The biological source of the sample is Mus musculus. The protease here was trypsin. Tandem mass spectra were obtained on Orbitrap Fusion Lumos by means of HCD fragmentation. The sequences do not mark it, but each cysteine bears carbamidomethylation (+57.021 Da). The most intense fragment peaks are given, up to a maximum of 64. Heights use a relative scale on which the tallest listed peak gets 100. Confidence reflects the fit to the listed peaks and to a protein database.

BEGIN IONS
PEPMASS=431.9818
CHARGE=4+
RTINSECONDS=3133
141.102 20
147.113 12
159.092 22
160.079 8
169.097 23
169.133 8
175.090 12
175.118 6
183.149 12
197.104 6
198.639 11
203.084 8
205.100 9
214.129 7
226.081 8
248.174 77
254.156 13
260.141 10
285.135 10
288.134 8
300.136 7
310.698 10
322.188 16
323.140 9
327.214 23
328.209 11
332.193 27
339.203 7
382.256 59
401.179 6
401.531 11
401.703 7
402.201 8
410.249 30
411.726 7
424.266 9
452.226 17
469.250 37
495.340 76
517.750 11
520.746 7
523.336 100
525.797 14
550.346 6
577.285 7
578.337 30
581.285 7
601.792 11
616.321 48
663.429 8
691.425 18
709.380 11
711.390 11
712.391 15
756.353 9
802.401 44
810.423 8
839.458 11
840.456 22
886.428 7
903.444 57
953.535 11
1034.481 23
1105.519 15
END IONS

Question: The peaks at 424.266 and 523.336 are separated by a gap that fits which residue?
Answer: The step is 99.070; valine (V) has residue mass 99.068 and matches it.

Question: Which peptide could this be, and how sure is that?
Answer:
1. IGRPVPAMTWFHGQK | almost certain

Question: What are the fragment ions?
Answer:
| m/z | ion |
|---|---|
| 141.10 | PA-CO internal |
| 147.11 | y1 |
| 159.09 | immonium W |
| 169.10 | PA internal |
| 175.09 | AM-CO internal |
| 203.08 | AM internal |
| 214.13 | GR internal |
| 260.14 | TW-CO internal |
| 285.14 | FH internal |
| 288.13 | TW internal |
| 300.14 | PAM internal |
| 310.70 | b6 2+ |
| 327.21 | b3 |
| 332.19 | y3 |
| 401.53 | y10 3+ |
| 401.70 | y6 2+ |
| 410.25 | GRPV internal |
| 424.27 | b4 |
| 452.23 | y7 2+ |
| 469.25 | y4 |
| 495.34 | a5 |
| 517.75 | y8 2+ |
| 523.34 | b5 |
| 601.79 | y10 2+ |
| 616.32 | y5 |
| 663.43 | a7 |
| 691.43 | b7 |
| 802.40 | y6 |
| 886.43 | y7-NH3 |
| 903.44 | y7 |
| 1034.48 | y8 |
| 1105.52 | y9 |

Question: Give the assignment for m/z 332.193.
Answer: m/z 332.193 is y3: the last 3 residues (GQK), charge 1+.

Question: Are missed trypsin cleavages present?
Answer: Zero missed sites.